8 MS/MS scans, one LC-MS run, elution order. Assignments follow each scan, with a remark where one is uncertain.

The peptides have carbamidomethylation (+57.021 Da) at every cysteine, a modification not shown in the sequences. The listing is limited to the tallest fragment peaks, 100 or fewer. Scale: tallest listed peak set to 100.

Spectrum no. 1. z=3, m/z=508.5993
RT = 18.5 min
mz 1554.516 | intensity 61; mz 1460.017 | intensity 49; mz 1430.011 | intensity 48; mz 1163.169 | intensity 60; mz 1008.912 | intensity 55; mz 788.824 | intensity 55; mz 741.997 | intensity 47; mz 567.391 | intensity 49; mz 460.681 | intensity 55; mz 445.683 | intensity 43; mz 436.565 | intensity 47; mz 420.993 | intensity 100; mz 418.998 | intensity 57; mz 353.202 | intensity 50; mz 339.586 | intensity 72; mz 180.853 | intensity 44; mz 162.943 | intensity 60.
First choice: unassigned
Neutral mass: 1522.776 Da

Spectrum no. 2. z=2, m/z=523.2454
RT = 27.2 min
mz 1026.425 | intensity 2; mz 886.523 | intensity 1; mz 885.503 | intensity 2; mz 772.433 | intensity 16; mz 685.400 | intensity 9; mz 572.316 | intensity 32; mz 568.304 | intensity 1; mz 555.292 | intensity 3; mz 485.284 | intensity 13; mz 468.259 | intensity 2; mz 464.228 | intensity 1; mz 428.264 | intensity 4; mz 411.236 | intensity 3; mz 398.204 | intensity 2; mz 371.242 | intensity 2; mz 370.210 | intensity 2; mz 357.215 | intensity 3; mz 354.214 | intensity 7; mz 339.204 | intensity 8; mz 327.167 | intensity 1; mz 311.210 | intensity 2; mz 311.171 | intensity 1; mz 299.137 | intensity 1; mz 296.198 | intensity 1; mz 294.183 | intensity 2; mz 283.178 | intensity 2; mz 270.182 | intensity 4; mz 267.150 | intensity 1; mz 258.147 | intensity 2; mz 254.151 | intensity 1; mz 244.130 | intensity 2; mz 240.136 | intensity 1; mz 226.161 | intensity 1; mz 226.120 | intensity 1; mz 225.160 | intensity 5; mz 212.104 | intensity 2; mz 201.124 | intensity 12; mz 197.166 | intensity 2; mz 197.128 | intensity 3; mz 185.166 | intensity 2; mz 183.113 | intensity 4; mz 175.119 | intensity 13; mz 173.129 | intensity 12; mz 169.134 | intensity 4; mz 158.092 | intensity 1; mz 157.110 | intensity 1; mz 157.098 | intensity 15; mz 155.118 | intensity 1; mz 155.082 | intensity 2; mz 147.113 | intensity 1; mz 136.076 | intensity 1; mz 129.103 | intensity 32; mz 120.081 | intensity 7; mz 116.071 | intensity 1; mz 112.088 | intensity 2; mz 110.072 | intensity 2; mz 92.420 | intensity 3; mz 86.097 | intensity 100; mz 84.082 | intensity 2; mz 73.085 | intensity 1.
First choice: no reliable match
Neutral mass: 1044.476 Da

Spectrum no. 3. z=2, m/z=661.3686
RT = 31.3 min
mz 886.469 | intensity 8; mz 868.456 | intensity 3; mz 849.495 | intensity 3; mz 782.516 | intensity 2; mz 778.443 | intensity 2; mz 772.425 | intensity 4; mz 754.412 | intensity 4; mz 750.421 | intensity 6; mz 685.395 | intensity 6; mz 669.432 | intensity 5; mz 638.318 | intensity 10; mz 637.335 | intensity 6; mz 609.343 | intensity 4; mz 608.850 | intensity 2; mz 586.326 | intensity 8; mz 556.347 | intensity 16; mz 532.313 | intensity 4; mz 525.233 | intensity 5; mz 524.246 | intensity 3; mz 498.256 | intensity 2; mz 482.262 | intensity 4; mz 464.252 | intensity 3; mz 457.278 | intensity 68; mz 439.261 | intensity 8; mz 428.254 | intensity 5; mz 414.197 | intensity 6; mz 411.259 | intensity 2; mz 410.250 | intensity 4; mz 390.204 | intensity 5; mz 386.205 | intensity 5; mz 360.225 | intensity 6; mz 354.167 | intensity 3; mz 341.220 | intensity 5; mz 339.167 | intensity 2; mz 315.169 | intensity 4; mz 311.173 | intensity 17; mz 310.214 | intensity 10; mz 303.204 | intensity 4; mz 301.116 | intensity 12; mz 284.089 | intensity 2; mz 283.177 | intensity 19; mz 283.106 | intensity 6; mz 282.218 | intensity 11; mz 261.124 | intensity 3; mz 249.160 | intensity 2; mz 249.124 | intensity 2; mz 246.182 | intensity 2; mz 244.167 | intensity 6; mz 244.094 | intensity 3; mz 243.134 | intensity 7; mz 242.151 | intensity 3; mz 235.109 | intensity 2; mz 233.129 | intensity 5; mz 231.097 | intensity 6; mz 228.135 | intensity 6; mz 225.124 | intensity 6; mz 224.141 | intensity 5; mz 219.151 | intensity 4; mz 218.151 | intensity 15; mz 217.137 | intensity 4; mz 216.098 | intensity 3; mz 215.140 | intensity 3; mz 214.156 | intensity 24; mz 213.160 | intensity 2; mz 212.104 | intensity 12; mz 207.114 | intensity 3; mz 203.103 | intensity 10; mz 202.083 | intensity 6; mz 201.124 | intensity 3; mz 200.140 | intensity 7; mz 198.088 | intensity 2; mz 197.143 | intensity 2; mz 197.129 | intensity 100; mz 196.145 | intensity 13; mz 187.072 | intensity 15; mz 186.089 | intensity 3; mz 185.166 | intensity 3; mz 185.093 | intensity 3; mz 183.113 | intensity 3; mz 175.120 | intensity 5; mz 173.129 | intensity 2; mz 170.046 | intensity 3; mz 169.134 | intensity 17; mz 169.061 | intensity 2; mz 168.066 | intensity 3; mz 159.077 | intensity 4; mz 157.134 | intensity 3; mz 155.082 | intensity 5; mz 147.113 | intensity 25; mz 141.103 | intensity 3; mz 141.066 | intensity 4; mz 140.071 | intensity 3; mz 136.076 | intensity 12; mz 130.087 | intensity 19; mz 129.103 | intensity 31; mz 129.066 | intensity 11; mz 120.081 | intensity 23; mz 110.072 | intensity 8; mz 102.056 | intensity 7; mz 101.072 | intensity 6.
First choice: no confident match
Neutral mass: 1320.723 Da

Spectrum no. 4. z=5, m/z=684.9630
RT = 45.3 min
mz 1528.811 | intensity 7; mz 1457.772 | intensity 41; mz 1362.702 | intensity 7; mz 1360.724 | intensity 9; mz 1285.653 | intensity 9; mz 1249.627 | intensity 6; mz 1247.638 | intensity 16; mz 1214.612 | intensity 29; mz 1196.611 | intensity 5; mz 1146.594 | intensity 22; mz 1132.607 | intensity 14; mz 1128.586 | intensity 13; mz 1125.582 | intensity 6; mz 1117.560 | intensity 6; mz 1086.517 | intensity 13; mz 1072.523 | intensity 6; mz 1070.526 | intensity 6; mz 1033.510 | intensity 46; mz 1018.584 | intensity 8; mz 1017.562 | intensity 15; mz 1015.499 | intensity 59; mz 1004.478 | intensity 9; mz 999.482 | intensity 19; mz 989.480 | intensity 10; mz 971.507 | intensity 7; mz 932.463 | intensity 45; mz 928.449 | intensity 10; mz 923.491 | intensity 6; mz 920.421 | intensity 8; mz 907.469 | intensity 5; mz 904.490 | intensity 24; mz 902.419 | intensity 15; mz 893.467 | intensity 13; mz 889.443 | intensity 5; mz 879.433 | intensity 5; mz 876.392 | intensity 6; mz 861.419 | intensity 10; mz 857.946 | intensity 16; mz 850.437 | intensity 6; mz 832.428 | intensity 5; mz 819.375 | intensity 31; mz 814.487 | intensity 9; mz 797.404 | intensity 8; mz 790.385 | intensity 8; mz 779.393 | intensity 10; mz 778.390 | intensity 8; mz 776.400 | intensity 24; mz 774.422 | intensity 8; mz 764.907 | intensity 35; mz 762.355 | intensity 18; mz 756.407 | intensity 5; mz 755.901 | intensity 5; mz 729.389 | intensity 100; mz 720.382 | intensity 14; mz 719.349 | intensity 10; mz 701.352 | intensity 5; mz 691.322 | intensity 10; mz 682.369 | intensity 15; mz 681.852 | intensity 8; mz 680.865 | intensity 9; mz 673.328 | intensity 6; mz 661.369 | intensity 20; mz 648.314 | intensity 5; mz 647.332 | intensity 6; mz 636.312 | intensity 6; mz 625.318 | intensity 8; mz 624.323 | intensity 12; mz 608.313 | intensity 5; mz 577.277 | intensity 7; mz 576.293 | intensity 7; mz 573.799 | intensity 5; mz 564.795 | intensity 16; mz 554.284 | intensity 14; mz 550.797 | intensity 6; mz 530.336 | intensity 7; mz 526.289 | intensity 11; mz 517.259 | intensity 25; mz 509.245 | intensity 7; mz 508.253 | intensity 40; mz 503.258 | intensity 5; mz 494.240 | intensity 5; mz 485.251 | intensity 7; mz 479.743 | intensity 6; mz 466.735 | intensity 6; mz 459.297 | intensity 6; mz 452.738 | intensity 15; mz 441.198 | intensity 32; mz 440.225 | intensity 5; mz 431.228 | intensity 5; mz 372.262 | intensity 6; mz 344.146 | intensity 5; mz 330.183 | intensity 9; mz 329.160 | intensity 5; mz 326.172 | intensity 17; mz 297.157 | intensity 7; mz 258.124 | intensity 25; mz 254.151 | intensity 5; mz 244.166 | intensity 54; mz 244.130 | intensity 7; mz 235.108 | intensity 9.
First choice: GPAAAAHDAGITIFSVGVAWAPLDDLKDMASKPK
Chance of being right: 0.99
Mods: none; Neutral mass: 3419.779 Da; Residues the ladder does not order: G1-A4, A5-H7, S15-V16, G17-V18, D25-L26, P33-K34
Assigned peaks:
235.108: int. FS
244.130: int. KD
244.166: y2
258.124: int. AW
297.157: b4
326.172: int. PLD
329.160: int. AWA
344.146: int. LDD
372.262: y3
441.198: int. PLDD
459.297: y4
466.735: b11++
508.253: b12-H2O++
517.259: b12++
530.336: y5
554.284: int. PLDDL
564.795: b13-H2O++
573.799: b13++
576.293: b7
624.323: y11++
647.332: b14++
661.369: y6
680.865: y12++
681.852: b15-H2O++
691.322: b8
720.382: y13-H2O++
729.389: y13++
755.901: y14-H2O++
756.407: y14-H2O++ 13C
762.355: b9
764.907: y14++
776.400: y7
819.375: b10
857.946: y15++
893.467: y16++
904.490: y8
932.463: b11
971.507: y18++
1015.499: b12-H2O
1033.510: b12
1128.586: b13-H2O
1132.607: y10
1146.594: b13
1247.638: y11
1360.724: y12
1457.772: y13
1528.811: y14

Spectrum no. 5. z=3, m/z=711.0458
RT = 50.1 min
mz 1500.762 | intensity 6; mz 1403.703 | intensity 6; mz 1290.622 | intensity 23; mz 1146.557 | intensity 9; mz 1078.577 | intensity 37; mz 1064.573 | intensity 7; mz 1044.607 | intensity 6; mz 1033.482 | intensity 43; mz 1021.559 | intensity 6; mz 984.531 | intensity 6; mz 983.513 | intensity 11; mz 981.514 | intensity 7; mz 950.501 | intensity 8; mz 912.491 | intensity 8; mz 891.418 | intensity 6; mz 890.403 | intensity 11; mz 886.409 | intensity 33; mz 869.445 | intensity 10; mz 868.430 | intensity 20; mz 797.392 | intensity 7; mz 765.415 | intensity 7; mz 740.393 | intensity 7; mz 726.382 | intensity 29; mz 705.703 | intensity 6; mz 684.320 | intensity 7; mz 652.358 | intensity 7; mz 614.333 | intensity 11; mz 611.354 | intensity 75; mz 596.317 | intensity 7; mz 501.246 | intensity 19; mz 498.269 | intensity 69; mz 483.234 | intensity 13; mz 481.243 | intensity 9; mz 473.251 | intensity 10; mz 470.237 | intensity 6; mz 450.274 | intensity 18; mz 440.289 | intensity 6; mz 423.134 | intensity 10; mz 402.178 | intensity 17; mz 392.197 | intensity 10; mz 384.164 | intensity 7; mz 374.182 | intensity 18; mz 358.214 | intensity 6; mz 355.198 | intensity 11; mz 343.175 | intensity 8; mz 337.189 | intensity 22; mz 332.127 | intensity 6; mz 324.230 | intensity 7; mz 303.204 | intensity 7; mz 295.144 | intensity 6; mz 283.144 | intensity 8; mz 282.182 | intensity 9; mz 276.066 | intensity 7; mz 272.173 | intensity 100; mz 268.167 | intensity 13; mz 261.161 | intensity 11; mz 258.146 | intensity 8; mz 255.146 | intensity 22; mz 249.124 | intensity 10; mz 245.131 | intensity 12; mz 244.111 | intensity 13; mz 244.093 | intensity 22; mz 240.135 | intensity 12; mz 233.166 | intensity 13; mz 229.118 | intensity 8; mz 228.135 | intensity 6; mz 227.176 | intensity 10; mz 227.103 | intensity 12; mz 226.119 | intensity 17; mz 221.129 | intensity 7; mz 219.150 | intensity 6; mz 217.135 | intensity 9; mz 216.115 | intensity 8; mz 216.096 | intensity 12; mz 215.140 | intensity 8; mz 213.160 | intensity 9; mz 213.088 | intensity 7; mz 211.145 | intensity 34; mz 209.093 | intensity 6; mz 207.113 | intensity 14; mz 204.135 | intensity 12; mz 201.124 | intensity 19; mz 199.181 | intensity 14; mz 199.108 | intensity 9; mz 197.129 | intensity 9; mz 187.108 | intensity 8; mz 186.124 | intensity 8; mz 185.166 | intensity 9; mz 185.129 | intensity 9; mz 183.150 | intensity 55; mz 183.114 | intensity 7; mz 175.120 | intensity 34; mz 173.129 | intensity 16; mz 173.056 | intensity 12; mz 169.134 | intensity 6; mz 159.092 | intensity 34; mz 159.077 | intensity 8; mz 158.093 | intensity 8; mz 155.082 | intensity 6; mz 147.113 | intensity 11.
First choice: IQVNREEMERMSVLLGAR
Chance of being right: 0.30
Runners-up: none of these (0.70)
Neutral mass: 2130.116 Da
Assigned peaks:
158.093: y1-NH3
175.120: y1
611.354: b5
740.393: b6
869.445: b7

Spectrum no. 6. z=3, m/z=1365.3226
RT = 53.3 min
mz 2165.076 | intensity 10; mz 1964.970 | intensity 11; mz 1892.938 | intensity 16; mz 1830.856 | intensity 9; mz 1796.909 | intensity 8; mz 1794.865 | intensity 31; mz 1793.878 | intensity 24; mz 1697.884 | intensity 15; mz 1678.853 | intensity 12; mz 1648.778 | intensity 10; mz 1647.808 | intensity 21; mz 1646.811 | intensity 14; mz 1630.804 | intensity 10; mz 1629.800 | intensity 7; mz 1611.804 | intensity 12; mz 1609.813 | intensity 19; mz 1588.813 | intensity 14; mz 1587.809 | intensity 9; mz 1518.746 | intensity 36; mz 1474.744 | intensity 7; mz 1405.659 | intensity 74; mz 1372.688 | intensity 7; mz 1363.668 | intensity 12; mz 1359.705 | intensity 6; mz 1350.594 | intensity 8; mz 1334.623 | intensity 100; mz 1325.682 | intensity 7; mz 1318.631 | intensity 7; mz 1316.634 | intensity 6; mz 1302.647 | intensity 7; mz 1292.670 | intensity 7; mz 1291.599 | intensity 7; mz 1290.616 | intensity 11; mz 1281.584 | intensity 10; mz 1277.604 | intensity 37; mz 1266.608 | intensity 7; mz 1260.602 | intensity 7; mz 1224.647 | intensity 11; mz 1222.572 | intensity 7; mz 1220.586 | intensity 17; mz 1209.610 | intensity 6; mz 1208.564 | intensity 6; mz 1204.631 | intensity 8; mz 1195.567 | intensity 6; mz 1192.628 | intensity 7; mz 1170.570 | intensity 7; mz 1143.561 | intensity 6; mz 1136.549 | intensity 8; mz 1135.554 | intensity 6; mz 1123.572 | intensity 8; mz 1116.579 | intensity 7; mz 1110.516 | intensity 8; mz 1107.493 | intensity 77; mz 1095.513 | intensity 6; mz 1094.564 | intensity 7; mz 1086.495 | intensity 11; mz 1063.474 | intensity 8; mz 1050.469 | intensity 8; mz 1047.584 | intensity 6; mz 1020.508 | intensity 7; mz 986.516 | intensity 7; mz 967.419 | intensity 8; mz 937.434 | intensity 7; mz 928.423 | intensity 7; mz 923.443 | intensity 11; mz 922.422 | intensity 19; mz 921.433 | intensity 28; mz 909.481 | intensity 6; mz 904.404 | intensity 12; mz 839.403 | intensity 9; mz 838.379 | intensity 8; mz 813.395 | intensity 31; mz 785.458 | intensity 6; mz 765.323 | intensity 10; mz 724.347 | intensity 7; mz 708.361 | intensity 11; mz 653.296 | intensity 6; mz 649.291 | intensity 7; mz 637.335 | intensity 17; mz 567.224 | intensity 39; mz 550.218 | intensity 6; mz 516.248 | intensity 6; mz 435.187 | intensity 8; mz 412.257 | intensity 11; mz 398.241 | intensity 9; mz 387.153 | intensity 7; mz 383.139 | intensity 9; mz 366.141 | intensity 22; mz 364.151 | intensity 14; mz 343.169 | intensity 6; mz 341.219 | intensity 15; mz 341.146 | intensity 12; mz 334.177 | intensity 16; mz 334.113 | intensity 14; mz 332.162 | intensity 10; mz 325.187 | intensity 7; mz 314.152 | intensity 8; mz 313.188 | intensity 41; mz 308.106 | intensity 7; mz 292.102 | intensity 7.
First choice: no peptide assigned
Neutral mass: 4092.946 Da
Seems to contain ions of: VYAEADSQENADSLAHEVSLAVFQLAGGIGERPTPSFCG, charge 3, m/z 1364.99; its peaks: b3 334.177, y3 383.139, y5 567.224, y7 765.323, y9 1050.469, y10 1107.493, y13 1334.623, y14 1405.659, y15 1518.746, y18 1892.938

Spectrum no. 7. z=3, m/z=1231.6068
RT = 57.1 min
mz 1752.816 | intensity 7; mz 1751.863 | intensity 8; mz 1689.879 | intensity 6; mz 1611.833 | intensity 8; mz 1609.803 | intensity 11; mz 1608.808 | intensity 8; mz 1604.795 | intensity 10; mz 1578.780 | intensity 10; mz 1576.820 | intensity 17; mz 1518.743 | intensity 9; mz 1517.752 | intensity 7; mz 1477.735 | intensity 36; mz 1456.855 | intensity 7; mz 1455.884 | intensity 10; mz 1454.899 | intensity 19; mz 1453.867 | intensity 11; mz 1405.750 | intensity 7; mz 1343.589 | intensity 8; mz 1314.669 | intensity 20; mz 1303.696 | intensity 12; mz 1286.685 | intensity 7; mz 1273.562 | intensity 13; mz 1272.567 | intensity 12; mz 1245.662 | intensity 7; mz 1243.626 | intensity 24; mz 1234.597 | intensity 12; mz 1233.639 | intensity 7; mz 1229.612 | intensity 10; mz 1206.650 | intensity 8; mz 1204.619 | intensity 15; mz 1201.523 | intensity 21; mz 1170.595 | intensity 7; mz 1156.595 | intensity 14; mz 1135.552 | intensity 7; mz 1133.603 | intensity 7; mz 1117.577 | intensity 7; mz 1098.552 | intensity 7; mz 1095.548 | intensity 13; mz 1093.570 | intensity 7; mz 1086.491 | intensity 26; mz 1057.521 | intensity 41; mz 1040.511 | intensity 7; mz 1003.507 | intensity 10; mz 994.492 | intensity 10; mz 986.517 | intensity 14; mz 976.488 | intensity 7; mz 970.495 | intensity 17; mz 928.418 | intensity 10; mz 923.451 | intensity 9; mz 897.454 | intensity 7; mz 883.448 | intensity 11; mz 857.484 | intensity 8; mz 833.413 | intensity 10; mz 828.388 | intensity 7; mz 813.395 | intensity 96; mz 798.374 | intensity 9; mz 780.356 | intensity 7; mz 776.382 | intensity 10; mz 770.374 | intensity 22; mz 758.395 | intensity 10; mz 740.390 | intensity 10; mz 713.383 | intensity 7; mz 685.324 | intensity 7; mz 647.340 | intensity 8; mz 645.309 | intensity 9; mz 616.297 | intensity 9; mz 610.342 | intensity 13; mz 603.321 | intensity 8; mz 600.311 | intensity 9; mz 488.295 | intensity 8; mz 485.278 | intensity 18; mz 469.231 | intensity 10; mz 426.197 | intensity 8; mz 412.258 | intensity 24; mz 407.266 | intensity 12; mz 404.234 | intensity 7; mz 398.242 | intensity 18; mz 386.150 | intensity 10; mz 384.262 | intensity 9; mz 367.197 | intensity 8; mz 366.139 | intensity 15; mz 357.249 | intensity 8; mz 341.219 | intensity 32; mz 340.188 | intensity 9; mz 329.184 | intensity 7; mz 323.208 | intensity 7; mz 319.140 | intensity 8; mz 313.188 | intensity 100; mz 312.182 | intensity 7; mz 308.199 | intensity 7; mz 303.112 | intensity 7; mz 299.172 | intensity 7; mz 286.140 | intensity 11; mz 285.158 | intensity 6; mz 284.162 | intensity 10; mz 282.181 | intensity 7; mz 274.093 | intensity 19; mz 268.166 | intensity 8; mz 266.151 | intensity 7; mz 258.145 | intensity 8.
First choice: no peptide assigned
Neutral mass: 3691.799 Da

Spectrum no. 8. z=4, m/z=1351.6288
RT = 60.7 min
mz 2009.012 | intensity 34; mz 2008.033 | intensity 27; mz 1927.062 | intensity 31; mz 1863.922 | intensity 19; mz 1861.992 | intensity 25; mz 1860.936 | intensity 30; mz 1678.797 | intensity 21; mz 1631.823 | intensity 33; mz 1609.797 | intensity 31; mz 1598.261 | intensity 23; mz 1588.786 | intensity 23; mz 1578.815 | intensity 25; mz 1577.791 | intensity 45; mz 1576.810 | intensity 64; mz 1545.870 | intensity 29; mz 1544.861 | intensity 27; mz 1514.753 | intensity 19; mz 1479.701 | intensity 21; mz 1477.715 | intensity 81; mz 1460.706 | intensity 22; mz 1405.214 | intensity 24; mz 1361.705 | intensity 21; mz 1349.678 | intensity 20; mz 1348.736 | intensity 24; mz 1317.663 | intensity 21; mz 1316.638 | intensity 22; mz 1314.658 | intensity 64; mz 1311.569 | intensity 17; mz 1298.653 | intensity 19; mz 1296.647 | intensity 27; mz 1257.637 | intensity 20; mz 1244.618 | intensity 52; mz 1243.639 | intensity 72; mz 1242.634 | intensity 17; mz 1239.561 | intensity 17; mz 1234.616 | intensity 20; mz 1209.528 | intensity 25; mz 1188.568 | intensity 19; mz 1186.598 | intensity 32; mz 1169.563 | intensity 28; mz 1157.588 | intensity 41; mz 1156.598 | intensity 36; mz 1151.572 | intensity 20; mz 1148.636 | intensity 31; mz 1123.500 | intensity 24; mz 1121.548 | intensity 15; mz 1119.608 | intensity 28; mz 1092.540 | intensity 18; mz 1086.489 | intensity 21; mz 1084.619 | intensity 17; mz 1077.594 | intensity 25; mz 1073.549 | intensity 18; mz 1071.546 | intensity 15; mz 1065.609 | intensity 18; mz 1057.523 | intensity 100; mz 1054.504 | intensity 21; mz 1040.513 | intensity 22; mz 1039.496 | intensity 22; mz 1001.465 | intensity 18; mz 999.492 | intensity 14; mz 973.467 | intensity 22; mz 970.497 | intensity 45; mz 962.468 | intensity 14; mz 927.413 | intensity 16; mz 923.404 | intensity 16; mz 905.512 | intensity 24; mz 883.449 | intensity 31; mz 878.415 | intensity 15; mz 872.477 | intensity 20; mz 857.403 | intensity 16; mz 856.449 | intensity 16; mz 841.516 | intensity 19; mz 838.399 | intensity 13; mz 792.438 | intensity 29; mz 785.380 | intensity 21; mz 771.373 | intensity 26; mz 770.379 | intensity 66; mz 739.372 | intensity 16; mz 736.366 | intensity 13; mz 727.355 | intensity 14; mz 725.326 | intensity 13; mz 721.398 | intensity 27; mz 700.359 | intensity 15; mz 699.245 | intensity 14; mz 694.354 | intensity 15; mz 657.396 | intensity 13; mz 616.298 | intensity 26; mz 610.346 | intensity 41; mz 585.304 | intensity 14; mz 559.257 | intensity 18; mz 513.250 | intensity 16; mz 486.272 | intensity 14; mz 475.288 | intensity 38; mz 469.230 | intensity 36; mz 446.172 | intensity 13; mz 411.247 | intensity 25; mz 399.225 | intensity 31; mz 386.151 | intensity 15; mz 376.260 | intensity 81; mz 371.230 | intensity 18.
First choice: no reliable match
Neutral mass: 5402.486 Da

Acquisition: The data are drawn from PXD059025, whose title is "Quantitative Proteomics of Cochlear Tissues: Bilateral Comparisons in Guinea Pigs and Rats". Organisms in this study: Rattus norvegicus and Cavia porcellus. Recorded for this sample: run type: fraction series; material: cochlea (whole tissue); health: healthy; extract: SDS-PAGE in-gel trypsin digest; fraction: gel slice 4. Digestion of the proteins employed trypsin. For these measurements the instrument was Q Exactive and fragmentation was done by HCD.